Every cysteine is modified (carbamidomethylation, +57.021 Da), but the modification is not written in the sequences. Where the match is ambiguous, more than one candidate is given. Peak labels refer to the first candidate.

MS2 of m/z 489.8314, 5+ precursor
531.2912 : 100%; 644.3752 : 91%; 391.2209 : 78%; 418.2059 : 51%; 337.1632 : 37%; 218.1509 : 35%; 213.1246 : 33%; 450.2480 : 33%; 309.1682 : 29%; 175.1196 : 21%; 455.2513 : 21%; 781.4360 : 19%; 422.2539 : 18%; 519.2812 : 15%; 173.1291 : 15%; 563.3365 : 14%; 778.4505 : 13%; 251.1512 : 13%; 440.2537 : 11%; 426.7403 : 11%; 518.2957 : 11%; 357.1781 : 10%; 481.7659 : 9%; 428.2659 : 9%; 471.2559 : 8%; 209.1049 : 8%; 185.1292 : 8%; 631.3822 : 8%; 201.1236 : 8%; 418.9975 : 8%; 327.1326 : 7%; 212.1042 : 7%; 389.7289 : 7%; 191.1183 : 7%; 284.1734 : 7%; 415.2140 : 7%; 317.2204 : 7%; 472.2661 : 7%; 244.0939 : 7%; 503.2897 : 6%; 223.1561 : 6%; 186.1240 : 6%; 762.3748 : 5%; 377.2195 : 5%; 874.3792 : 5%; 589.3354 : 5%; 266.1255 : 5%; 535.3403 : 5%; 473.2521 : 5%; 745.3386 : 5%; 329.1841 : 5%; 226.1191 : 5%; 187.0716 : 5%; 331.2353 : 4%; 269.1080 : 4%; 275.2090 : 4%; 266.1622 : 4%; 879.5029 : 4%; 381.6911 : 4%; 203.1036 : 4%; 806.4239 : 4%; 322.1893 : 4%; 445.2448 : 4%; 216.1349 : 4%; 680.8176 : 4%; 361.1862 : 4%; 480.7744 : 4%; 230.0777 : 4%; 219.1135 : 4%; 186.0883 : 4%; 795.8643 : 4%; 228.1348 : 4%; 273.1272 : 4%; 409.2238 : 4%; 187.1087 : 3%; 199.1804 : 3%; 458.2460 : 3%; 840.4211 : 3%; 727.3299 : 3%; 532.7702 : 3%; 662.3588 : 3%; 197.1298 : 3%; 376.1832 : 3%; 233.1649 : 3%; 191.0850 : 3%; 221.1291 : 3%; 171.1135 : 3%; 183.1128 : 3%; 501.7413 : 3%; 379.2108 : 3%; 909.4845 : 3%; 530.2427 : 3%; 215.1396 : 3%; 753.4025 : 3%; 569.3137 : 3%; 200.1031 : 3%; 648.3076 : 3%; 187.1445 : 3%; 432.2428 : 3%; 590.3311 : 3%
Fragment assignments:
284.1734: y2 +HK
415.2140: y3 +M
530.2427: y4 +D
745.3386: y6 +NT
874.3792: y7 +E
501.7413: y8^2 +K
680.8176: y12^2
795.8643: y14^2 +TE
185.1292: b2 +IA
727.3299: b7
266.1622: y2-H2O
Proposed peptide: IAPNDESKTEGDSVKENTDMHK, high
Modified residues: none | Molecular formula: C99H161N29O41S | Theoretical neutral mass: 2444.1125 Da | Intensity explained: 5% | Bond coverage: 10 of 21 | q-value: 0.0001 | Residues whose order the peaks leave open: I1-A2, P3-S7, T9-E10, G11-V14, N17-T18, H21-K22

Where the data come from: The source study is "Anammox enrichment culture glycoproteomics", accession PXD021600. The study's record names Candidatus Kuenenia stuttgartensis and Candidatus Brocadia sapporoensis. The sample: material: enrichment culture biomass. The digestion used trypsin. Fragment spectra were generated by HCD and measured on Q Exactive.